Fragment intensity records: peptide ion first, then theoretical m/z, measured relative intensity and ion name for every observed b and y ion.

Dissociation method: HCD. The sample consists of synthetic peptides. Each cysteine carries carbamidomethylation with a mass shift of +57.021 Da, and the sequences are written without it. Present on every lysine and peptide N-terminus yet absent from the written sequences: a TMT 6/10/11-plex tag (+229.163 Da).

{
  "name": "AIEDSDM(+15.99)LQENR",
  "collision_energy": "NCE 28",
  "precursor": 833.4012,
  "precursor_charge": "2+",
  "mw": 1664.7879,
  "mz_array": [175.119,289.162,301.207,414.291,418.204,543.334,546.263,658.361,745.393,806.383,860.420,921.409,1007.455,1008.441,1120.539,1123.468,1248.598,1252.511,1365.595,1377.641,1491.683],
  "intensity_array": [24,61,56,43,8,33,9,100,8,55,91,3,10,39,8,9,4,10,7,9,4],
  "ion": ["y1","y2","b1","b2","y3","b3","y4","b4","b5","y6","b6","y7","b7","y8","b8","y9","b9","y10","y11","b10","b11"]
}

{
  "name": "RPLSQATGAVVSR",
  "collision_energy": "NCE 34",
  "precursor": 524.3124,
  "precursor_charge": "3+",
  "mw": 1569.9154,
  "mz_array": [175.119,193.639,230.648,262.151,266.166,298.708,342.224,345.201,361.219,380.719,386.271,406.253,441.772,460.288,492.295,520.806,531.325,556.325,588.346,605.859,655.393,683.440,689.394,698.909,760.431,811.499,882.536,888.490,975.522,1111.642,1185.659,1210.711],
  "intensity_array": [81,10,3,14,1,7,20,10,26,1,4,51,40,26,27,30,16,100,55,93,33,1,37,19,23,2,3,4,3,3,2,2],
  "ion": ["y1","b1++","y4++","y2","y5++","b3++","b4++","y7++","y3","y8++","b1","b5++","b6++","y4","b7++","b8++","y5","b9++","y6","b10++","b11++","b4","y7","b12++","y8","b5","b6","y9","y10","b9","y12","b10"]
}

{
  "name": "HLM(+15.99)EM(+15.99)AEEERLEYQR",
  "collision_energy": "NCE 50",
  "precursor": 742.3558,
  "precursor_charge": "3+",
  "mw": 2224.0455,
  "mz_array": [175.119,184.118,240.660,303.178,314.178,367.229,378.699,432.738,466.241,480.313,497.259,561.781,595.283,627.349,661.820,708.367,756.391,759.350,864.469],
  "intensity_array": [67,11,5,8,6,100,2,8,30,34,11,4,17,2,5,28,2,3,2],
  "ion": ["y1","b1++","b2++","y2","b3++","b1","b4++","y6++","y3","b2","y7++","y8++","y4","b3","y10++","y5","b4","b10++","y6"]
}

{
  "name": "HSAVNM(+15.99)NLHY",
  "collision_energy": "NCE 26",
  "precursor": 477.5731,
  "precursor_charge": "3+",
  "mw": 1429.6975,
  "mz_array": [182.081,184.118,227.634,263.153,312.687,319.140,347.155,367.229,369.708,404.176,432.224,443.226,453.711,454.261,500.248,525.298,546.267,556.790,624.367,693.302,738.410,807.345,906.414,977.451],
  "intensity_array": [7,4,33,50,13,24,2,21,21,12,5,10,7,21,14,100,13,8,28,23,7,66,17,3],
  "ion": ["y1","b1++","b2++","b3++","b4++","y2","y5++","b1","b5++","y6++","y3","b6++","y7++","b2","b7++","b3","y4","b8++","b4","y5","b5","y6","y7","y8"]
}

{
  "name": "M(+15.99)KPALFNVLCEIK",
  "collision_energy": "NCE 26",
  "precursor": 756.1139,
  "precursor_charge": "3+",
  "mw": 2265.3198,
  "mz_array": [376.276,489.360,581.857,618.402,638.878,688.412,734.464,744.954,778.433,824.970,889.491,891.517,946.033],
  "intensity_array": [42,33,25,23,42,90,69,100,52,30,32,49,34],
  "ion": ["y1","y2","b6++","y3","b7++","b8++","b2","b9++","y4","b10++","b11++","y5","b12++"]
}

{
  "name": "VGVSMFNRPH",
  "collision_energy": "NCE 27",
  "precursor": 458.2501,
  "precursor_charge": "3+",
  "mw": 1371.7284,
  "mz_array": [156.077,253.130,262.140,329.239,335.675,386.260,401.195,409.231,444.711,485.328,523.274,560.810,572.361,609.337,670.342,703.401,801.382,850.469,888.414],
  "intensity_array": [27,10,4,7,34,34,14,9,20,62,74,20,100,16,97,43,19,4,8],
  "ion": ["y1","y2","y4++","b1","y5++","b2","y6++","y3","y7++","b3","y4","b8++","b4","b9++","y5","b5","y6","b6","y7"]
}

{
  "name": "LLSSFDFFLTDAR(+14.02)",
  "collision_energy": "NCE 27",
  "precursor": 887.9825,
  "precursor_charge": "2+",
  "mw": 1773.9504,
  "mz_array": [189.135,260.172,343.254,375.199,456.338,476.246,543.370,589.330,630.402,736.399,777.471,883.467,892.498,998.494,1039.566,1145.563,1186.635,1232.595,1299.719,1319.627,1432.711,1515.793,1586.830],
  "intensity_array": [19,100,26,2,18,1,7,1,4,2,2,13,18,2,4,2,4,2,2,5,5,14,2],
  "ion": ["y1","y2","b1","y3","b2","y4","b3","y5","b4","y6","b5","y7","b6","y8","b7","y9","b8","y10","b9","y11","y12","b11","b12"]
}

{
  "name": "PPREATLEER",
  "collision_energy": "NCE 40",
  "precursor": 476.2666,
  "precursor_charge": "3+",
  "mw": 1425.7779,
  "mz_array": [175.119,290.692,304.162,327.223,355.213,390.732,433.204,497.798,502.262,546.288,550.788,562.319,626.840,647.336,718.373,847.416,881.504,1100.569,1123.631],
  "intensity_array": [100,15,63,9,5,4,14,13,1,17,7,23,19,21,20,14,4,1,1],
  "ion": ["y1","b3++","y2","b1","b4++","b5++","y3","b7++","y8++","y4","y9++","b8++","b9++","y5","y6","y7","b6","y9","b8"]
}

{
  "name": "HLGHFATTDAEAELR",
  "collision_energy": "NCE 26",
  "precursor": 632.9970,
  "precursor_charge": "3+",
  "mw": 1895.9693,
  "mz_array": [175.119,288.203,337.700,367.229,411.235,417.246,446.753,480.313,488.283,497.277,537.335,547.801,605.314,617.325,640.833,674.394,680.828,688.362,705.354,740.873,803.389,805.394,821.462,892.499,904.437,1005.485,1076.522,1223.590],
  "intensity_array": [10,27,79,4,96,2,100,4,48,33,17,10,46,17,19,35,6,33,19,8,31,17,4,2,35,50,42,12],
  "ion": ["y1","y2","b4++","b1","b5++","y3","b6++","b2","y4","b7++","b3","b8++","b9++","y5","b10++","b4","y12++","y6","b11++","b12++","y7","b13++","b5","b6","y8","y9","y10","y11"]
}